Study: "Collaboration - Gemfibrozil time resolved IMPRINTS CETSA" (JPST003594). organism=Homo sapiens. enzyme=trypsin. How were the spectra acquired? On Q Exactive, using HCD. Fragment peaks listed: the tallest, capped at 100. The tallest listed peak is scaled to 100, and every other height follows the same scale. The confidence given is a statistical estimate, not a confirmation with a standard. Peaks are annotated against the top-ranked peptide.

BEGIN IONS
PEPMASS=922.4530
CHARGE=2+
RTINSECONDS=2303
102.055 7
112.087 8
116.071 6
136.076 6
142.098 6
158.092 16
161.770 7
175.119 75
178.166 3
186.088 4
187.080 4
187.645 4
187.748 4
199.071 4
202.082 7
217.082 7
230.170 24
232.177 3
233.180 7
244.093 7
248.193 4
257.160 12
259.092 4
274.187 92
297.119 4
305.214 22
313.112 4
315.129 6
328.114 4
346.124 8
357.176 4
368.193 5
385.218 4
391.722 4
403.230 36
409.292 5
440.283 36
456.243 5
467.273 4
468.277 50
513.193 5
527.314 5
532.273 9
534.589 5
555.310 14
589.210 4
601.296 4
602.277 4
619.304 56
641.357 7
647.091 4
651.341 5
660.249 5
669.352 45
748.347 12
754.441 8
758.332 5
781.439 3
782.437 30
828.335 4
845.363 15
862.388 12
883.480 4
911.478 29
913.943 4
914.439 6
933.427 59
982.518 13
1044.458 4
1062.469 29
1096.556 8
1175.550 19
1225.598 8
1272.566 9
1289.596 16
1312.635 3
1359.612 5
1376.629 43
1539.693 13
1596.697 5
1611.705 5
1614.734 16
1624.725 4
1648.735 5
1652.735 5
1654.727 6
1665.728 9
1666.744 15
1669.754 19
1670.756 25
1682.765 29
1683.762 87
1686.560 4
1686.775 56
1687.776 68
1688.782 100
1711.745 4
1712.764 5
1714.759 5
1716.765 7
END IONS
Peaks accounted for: 175.119 y1 +R, 274.187 y2 +V, 403.230 y3 +E, 532.273 y4 +E, 619.304 y5 +S, 748.347 y6 +E, 862.388 y7 +N, 933.427 y8 +A, 1062.469 y9 +E, 1175.550 y10 +I, 1289.596 y11 +N, 1376.629 y12 +S, 468.277 b1 +[+304.2071]-Y, 555.310 b2 +S, 669.352 b3 +N, 782.437 b4 +I, 911.478 b5 +E, 982.518 b6 +A, 1096.556 b7 +N, 1225.598 b8 +E, 1312.635 b9 +S, 158.092 y1-NH3, 257.160 y2-NH3, 385.218 y3-H2O, 601.296 y5-H2O, 602.277 y5-NH3, 845.363 y7-NH3, 1044.458 y9-H2O, 1272.566 y11-NH3, 1359.612 y12-NH3, 651.341 b3-H2O, 440.283 a1, 527.314 a2, 641.357 a3, 754.441 a4, 883.480 a5, 913.943 parent-NH3²⁺, 186.088 AN internal, 199.071 ES-H2O internal, 202.082 SN internal, 217.082 ES internal, 244.093 NE internal, 259.092 EE internal, 297.119 EAN-H2O internal, 315.129 EAN internal, 328.114 ESE-H2O internal, 346.124 ESE internal, 357.176 NIE internal, 102.055 imm(E), 112.087 imm(R-NH3), 136.076 imm(Y), 305.214 whole tag, 914.439 parent-NH3²⁺ M+1
Call: [+304.2071]-YSNIEANESEEVR (99%)
Matched intensity: 59%
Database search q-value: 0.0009
Taxon: Homo sapiens
Peptide ends: one end was not made by the enzyme